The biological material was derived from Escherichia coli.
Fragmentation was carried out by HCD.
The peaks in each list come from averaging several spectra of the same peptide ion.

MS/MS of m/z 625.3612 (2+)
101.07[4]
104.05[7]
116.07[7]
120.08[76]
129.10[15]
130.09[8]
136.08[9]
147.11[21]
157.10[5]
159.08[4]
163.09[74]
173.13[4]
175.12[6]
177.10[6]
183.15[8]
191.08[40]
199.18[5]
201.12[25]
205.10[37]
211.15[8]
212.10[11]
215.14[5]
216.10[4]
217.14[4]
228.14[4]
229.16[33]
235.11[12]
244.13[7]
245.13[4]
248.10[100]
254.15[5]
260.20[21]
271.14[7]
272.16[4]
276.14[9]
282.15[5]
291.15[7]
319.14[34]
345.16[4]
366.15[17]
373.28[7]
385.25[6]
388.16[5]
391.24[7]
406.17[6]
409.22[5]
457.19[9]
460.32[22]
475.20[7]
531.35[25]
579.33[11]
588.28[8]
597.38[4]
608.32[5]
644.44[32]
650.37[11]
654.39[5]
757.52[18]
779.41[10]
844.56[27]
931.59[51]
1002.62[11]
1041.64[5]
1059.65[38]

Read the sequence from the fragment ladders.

The 2+ precursor at m/z 625.3612 corresponds to a neutral mass of 1248.708 Da.

With water plus a proton (19.018) as the starting point, the y ladder from the C-terminus reads:
y1 147.11: +128.09 = K
y2 260.20: +113.09 = L/I
y3 373.28: +113.08 = L/I
y4 460.32: +87.04 = S
y5 531.35: +71.03 = A
y6 644.44: +113.09 = L/I
y7 757.52: +113.08 = L/I
y8 844.56: +87.04 = S
y9 931.59: +87.03 = S
y10 1002.62: +71.03 = A
y11 1059.65: +57.03 = G
From the final y ion to the full peptide (MH+): 190.07 = F with the terminal +43.01

From the N-terminus, the b series, with one proton (1.007) as its origin:
b1 191.08: +190.07 = F with the terminal +43.01
b2 248.10: +57.02 = G
b3 319.14: +71.04 = A
b4 406.17: +87.03 = S

The match is (carb)-FGASSLLASLLK (calculated mass 1248.708 Da). These steps cannot tell L from I.

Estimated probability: 99%
Ions assigned:
120.08  immonium F
129.10  y1-H2O+
130.09  y1-NH3+
147.11  y1+
159.08  internal-AS
163.09  a1+
173.13  internal-SL-CO
191.08  b1+
201.12  internal-SL
216.10  internal-GAS
248.10  b2+
254.15  internal-LAS-H2O
260.20  y2+
272.16  internal-LAS
291.15  a3+
319.14  b3+
373.28  y3+
385.25  internal-SLLA
388.16  b4-H2O+
406.17  b4+
460.32  y4+
475.20  b5-H2O+
531.35  y5+
588.28  b6-H2O+
644.44  y6+
757.52  y7+
844.56  y8+
931.59  y9+
1002.62  y10+
1041.64  y11-H2O+
1059.65  y11+